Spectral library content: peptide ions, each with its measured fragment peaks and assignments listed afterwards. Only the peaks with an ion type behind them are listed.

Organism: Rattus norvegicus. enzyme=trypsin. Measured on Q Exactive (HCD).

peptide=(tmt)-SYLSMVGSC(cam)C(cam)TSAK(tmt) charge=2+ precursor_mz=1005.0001
• (136.076,6%) <imm Y>
• (230.170,100%) <intact tag>
• (289.208,6%) <a1>
• (317.203,28%) <b1>
• (376.276,37%) <y1>
• (447.312,8%) <y2>
• (452.271,19%) <a2>
• (480.266,34%) <b2>
• (534.345,23%) <y3>
• (565.352,9%) <a3>
• (593.348,26%) <b3>
• (635.392,8%) <y4>
• (680.378,29%) <b4>
• (793.413,6%) <b5-H2O>
• (811.420,23%) <b5>
• (910.489,18%) <b6>
• (967.507,5%) <b7>
• (1042.477,6%) <y7>
• (1099.505,37%) <y8>
• (1198.562,8%) <y9>
Confidence: 99%

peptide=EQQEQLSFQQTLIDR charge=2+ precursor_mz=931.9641
• (101.071,36%) <imm Q>
• (102.055,12%) <a1>
• (120.081,9%) <imm F>
• (175.119,80%) <y1>
• (230.113,12%) <a2>
• (240.098,94%) <b2-H2O>
• (241.082,31%) <b2-NH3>
• (257.124,19%) <internal QQ>
• (258.108,63%) <b2>
• (273.119,9%) <y2-NH3>
• (290.145,24%) <y2>
• (368.156,63%) <b3-H2O>
• (369.140,31%) <b3-NH3>
• (386.167,29%) <b3>
• (403.229,20%) <y3>
• (497.199,26%) <b4-H2O>
• (516.313,14%) <y4>
• (617.362,18%) <y5>
• (728.395,8%) <y6-NH3>
• (745.419,19%) <y6>
• (856.451,10%) <y7-NH3>
• (873.478,26%) <y7>
• (1020.547,35%) <y8>
• (1107.578,100%) <y9>
• (1220.662,53%) <y10>
• (1331.696,14%) <y11-NH3>
• (1348.721,30%) <y11>
• (1477.761,24%) <y12>
• (1605.818,11%) <y13>
Confidence: 99%